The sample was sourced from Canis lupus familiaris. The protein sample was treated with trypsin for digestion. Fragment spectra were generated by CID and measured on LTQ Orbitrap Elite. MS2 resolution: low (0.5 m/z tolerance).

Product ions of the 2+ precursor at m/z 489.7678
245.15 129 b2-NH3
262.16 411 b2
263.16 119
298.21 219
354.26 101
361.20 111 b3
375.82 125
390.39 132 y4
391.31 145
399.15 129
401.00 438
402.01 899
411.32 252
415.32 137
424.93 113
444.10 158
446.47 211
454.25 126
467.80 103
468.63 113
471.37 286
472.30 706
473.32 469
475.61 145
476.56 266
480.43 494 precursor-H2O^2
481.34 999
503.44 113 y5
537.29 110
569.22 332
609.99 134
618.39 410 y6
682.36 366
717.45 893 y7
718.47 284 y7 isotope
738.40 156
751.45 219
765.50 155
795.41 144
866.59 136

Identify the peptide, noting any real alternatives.
FNVDLVSGK
How sure: fairly high, 95%
Other possibilities: none

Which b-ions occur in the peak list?
b2 and b3.

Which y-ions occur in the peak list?
y4, y5, y6 and y7.

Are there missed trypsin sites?
The peptide contains none.